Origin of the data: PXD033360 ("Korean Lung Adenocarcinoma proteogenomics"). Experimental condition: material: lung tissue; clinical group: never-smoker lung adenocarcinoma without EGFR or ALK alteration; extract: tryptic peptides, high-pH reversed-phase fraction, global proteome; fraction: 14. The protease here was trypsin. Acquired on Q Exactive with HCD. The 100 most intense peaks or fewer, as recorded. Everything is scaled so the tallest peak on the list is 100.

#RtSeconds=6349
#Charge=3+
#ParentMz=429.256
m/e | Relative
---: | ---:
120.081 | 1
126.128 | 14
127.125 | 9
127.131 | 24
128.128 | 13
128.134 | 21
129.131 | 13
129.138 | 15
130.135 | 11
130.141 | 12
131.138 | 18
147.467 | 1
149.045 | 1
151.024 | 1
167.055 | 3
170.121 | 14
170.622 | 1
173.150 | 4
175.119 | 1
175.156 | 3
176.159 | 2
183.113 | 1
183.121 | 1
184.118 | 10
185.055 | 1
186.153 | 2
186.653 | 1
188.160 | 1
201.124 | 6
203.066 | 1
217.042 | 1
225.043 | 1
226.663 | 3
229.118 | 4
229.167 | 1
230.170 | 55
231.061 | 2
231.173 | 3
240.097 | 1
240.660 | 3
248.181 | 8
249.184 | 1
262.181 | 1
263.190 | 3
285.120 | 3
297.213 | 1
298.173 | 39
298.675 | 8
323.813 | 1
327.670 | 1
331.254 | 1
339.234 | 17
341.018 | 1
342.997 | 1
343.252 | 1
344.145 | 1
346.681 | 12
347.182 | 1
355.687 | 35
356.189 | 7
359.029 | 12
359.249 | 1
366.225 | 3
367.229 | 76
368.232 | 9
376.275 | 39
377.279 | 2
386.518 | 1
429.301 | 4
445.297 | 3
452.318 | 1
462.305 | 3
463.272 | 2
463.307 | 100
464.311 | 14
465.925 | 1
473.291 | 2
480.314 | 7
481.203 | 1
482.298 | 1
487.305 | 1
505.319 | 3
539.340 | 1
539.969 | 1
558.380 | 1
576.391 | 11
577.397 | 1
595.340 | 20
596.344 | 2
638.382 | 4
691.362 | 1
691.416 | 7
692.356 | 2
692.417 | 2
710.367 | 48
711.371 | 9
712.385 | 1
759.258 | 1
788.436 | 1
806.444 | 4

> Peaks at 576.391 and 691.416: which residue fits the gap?
The residue mass of aspartate (D) is 115.027, which matches the gap of 115.025.

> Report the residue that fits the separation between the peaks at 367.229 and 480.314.
Peak-to-peak difference 113.085; matches leucine or isoleucine (L/I), residue mass 113.084.

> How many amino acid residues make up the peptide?
7 residues.

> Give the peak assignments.
ion	m/z
y1	376.275
y2	463.307
y3	576.391
y4	691.416
y5	806.444
b1	367.229
b1++	184.118
b2	480.314
b2++	240.660
b3	595.340
b3++	298.173
b4	710.367
b4++	355.687
y1-NH3	359.249
y2-H2O	445.297
y3-H2O	558.380
y5-H2O	788.436
b2-H2O	462.305
b4-H2O	692.356
b4-H2O++	346.681
a1	339.234
a2	452.318
int. LS-H2O	183.113
int. LS	201.124
int. DD-CO	203.066
int. LD	229.118
int. DD	231.061
int. LDD	344.145
whole tag	230.170
reporter ion	126.128
reporter ion	127.125
reporter ion	127.131
reporter ion	128.128
reporter ion	128.134
reporter ion	129.131
reporter ion	129.138
reporter ion	130.135
reporter ion	130.141
reporter ion	131.138
whole tag isotope	231.173
b3++ isotope	298.675
b4-H2O++ isotope	347.182
b4++ isotope	356.189
b1 isotope	368.232
y1 isotope	377.279
y2 isotope	464.311
y3 isotope	577.397
b3 isotope	596.344
y4 isotope	692.417
b4 isotope	711.371

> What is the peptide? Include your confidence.
(tmt)-HLDDLSK(tmt)
Confidence in the match: firm
Also possible: none

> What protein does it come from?
Periodic tryptophan protein 2 homolog (PWP2, Q15269), residues 855 to 861.